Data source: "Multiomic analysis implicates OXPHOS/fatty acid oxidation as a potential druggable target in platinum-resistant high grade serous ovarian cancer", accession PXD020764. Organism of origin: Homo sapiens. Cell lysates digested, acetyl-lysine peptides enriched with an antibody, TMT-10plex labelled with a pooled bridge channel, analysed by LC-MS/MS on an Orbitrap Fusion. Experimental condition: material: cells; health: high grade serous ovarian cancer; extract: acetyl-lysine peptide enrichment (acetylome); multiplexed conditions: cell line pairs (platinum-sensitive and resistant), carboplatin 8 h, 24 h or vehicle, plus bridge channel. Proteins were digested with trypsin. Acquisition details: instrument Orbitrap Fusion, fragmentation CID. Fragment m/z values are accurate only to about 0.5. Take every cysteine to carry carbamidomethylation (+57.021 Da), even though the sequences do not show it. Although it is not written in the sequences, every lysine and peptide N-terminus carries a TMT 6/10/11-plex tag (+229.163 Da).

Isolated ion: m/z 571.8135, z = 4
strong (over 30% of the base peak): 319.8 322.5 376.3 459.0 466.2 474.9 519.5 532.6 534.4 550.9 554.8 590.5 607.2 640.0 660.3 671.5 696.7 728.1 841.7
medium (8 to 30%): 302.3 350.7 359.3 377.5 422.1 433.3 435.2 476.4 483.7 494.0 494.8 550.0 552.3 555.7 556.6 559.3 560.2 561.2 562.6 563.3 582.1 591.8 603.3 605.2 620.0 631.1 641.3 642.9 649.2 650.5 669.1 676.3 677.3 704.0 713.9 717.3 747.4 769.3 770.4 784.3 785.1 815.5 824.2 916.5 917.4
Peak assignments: y4 at 466.2, y5 +H at 603.3, y5²⁺ at 302.3, y6 +N at 717.3, y14²⁺ at 824.2, b3²⁺ +RHD at 319.8, b6²⁺ +YWL at 550.9, b8²⁺ +LA at 642.9, b9²⁺ +G at 671.5, b10²⁺ +I at 728.1, b12²⁺ +IN at 841.7, b13³⁺ or b7²⁺ at 607.2, b11²⁺ or b4-NH3 at 784.3
Proposed peptide: RHDYWLLAGIINHGYAR (0.99)
PTMs: only the fixed ones
Precursor error: +0.9 ppm
Intensity explained: 26%
Protein match: Chromodomain-helicase-DNA-binding protein 4 (CHD4, Q14839)
Taxon: Homo sapiens
Precursor neutral mass: 2283.225 Da